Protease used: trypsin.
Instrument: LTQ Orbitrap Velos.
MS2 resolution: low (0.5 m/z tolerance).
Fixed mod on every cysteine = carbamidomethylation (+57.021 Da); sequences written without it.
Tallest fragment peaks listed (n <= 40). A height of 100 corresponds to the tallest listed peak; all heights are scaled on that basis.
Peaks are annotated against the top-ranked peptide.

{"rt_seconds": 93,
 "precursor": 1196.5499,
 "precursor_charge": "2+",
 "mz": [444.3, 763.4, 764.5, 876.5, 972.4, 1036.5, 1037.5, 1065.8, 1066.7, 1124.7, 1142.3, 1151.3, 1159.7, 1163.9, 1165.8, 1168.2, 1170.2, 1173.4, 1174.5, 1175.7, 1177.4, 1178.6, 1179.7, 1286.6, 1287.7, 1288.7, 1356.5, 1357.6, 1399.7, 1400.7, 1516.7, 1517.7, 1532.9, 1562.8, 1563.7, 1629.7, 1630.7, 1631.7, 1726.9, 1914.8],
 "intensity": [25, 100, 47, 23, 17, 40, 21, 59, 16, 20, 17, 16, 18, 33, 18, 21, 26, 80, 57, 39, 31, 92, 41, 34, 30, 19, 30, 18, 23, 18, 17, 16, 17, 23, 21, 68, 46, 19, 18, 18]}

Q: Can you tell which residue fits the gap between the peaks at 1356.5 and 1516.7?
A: Difference 160.2, in line with cysteine (C) with carbamidomethylation (residue mass 160.0).

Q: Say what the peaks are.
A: y7 = 763.4, y10 = 1173.4, b13 = 1629.7, y18++ = 1065.8, y10 isotope = 1174.5, y7 isotope = 764.5, b13 isotope = 1630.7, y9 = 1036.5, y11 = 1286.6, y11 isotope = 1287.7, b11 = 1356.5, y13 = 1562.8, y12 = 1399.7, y8 = 876.5, y9 isotope = 1037.5, y13 isotope = 1563.7, y12 isotope = 1400.7, b14 = 1726.9, b11 isotope = 1357.6, y16++ = 972.4, b12 = 1516.7, b12 isotope = 1517.7

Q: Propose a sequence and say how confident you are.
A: FDSVSMYYLLHCLPGEMTTK
Reliability: 0.99